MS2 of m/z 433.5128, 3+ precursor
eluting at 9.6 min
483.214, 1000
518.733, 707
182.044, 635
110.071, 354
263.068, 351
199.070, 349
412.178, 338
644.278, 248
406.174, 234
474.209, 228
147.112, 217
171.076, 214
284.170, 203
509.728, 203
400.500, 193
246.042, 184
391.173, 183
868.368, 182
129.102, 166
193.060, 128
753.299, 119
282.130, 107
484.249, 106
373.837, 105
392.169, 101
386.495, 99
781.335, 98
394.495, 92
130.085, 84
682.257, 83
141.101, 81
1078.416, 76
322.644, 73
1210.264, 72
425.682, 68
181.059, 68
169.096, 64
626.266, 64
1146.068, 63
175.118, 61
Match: DM(ox)APSHC(cam)AEHK
How sure: secure
Modifications: oxidation on M2 and carbamidomethylation on C7
Chemical formula: C51H79N17O19S2
Precursor error: -1.1 ppm
Backbone bonds with an ion: 8 of 10
Neutral mass: 1297.517 Da
Order not shown by the fragments: D1-M2, A8-E9
Fragment ions:
483.214, 1000 [y8(2+)]
518.733, 707 [y9(2+)]
182.044, 635 [?]
110.071, 354 [imm H]
263.068, 351 [b2]
199.070, 349 [b2-CH4SO]
412.178, 338 [prec-CH4SO(3+)]
644.278, 248 [y5]
406.174, 234 [?]
474.209, 228 [y8-H2O(2+)]
147.112, 217 [y1]
171.076, 214 [?]
284.170, 203 [y2]
509.728, 203 [y9-H2O(2+)]
400.500, 193 [?]
246.042, 184 [?]
391.173, 183 [y6(2+)]
868.368, 182 [y7]
129.102, 166 [y1-H2O]
193.060, 128 [?]
753.299, 119 [?]
282.130, 107 [?]
484.249, 106 [y4]
373.837, 105 [?]
392.169, 101 [?]
386.495, 99 [?]
781.335, 98 [y6]
394.495, 92 [?]
130.085, 84 [y1-NH3]
682.257, 83 [internal-PSHC(cam)AE]
141.101, 81 [internal-AP-CO]
1078.416, 76 [?]
322.644, 73 [y5(2+)]
1210.264, 72 [?]
425.682, 68 [y7-H2O(2+)]
181.059, 68 [?]
169.096, 64 [internal-AP]
626.266, 64 [y5-H2O]
1146.068, 63 [?]
175.118, 61 [?]

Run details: Sample from Homo sapiens. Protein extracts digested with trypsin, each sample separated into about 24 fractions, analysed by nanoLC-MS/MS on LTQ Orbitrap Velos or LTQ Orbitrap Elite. Proteins were subjected to digestion with trypsin. Fragmentation was done with HCD.